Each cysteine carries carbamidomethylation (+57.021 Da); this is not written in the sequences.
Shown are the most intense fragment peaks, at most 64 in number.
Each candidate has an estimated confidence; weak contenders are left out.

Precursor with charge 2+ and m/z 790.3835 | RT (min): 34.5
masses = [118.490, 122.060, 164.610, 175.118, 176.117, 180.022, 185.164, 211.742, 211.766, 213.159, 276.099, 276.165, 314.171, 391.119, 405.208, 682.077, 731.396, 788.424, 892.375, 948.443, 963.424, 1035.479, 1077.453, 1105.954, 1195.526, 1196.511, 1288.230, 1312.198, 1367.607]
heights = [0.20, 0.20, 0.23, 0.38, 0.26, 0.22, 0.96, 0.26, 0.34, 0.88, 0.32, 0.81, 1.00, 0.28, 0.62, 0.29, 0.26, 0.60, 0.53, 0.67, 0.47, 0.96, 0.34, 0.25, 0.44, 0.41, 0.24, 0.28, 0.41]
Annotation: 175.118: y1; 185.164: a2; 213.159: b2; 276.165: y2; 405.208: y3; 731.396: y6; 788.424: y7; 948.443: y8; 1035.479: y9; 1195.526: y10; 1367.607: y12
Rank 1: LVATCSCGNVIETR (firm, 99%)
PTMs: only the fixed ones
Formula: C63H110N20O23S2
Intensity explained: 53%
Bond coverage: 9 of 13
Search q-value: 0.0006
Neutral mass: 1578.752 Da
Order not shown by the fragments: L1-V2, A3-T4, N9-I11

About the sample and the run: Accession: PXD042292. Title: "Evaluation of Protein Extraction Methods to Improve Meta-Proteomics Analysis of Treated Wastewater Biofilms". Enzyme used for proteolysis: trypsin. Acquired on Q Exactive HF.